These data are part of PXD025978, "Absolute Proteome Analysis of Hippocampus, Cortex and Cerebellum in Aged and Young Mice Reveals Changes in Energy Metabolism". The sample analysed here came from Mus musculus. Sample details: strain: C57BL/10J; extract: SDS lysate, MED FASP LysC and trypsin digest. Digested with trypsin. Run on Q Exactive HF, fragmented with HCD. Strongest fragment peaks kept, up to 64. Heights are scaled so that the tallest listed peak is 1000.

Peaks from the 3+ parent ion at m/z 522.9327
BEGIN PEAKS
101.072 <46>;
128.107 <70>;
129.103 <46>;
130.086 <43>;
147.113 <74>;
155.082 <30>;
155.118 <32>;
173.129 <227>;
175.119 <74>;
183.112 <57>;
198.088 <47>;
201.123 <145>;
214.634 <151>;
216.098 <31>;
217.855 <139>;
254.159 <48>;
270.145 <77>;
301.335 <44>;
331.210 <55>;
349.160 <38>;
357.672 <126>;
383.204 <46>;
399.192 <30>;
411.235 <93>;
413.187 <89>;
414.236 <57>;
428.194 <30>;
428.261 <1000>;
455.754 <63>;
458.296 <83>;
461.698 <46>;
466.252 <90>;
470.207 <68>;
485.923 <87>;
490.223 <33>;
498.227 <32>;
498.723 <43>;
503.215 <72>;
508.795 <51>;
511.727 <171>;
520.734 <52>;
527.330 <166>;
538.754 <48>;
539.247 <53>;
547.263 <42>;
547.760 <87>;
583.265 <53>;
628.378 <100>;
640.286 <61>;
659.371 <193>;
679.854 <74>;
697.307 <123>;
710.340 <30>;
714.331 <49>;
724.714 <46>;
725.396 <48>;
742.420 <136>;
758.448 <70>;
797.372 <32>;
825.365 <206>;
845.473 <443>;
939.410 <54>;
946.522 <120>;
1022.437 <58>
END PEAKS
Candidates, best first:
* PREPCGGQNTVPGVR	0.99
Modifications: none; Calculated monoisotopic mass: 1565.7733 Da; Matched intensity: 58%; Cleavages seen: 11 of 14; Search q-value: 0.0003; Protein: Hyaluronan and proteoglycan link protein 1 (Hapln1, Q9QUP5); Protein positions: 224-238; Protein's organism: Mus musculus
Fragment annotation: 428.261 (y4+) | 173.129 (internal TV-CO) | 825.365 (b8+) | 511.727 (b10-H2O++) | 527.330 (y5+) | 214.634 (y4++) | 201.123 (internal TV) | 742.420 (y7+) | 697.307 (b7+) | 628.378 (y6+) | 411.235 (y4-NH3+) | 413.187 (b8++) | 175.119 (y1+) | 470.207 (b9++) | 640.286 (b6+) | 1022.437 (b10-H2O+) | 183.112 (internal TV-H2O) | 331.210 (y3+) | 939.410 (b9+) | 583.265 (b5+) | 520.734 (b10++) | 254.159 (b2+) | 725.396 (y7-NH3+) | 198.088 (internal NT-H2O) | 101.072 (Imm-Q) | 461.698 (b9-NH3++) | 383.204 (b3+) | 349.160 (b7++) | 797.372 (a8+) | 216.098 (internal NT) | 155.082 (internal PG)